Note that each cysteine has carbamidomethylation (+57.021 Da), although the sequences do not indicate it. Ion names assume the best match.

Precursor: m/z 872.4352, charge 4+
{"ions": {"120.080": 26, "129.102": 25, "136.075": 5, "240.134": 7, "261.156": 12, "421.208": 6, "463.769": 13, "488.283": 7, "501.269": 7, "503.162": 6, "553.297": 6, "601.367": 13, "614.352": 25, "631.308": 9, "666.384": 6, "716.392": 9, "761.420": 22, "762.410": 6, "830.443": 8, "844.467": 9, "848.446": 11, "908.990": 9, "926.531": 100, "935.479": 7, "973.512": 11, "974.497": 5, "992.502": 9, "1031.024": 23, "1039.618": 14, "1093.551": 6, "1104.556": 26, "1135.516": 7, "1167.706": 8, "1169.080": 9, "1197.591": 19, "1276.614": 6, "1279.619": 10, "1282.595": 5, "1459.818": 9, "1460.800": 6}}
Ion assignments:
261.156	y2
488.283	y4
601.367	y5
716.392	y6
926.531	y8
463.769	y8++
1039.618	y9
1167.706	y10
1459.818	y12
844.467	y14++
908.990	y15++
973.512	y16++
1031.024	y17++
1104.556	y18++
1169.080	y19++
1197.591	y20++
1276.614	y22++
501.269	b5
614.352	b6
761.420	b7
848.446	b8
935.479	b9
992.502	b10
1093.551	b11
1279.619	b13
129.102	y1-H2O
830.443	b8-H2O
974.497	b10-H2O
631.308	b13-H2O++
421.208	int YEK
503.162	int DEEE
553.297	int PLDLN
666.384	int PLDLNI
120.080	Imm-F
136.075	Imm-Y
Proposed sequence: KTVGDIFSSGTGEFDEEEVYEKIPLDLNINK
Chance of being right: 99%
Mods: none
Molecular formula: C155H240N36O55
Matched intensity: 94%
Bond coverage: 21 of 30
Observed mass: 3485.712 Da
Residues whose order the peaks leave open: K1-D5, E18-V19, Y20-E21, P24-L25, N28-I29, N30-K31

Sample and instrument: The biological material was derived from Lathyrus oleraceus. Proteins were proteolysed with trypsin. Analysis was carried out on Orbitrap Eclipse.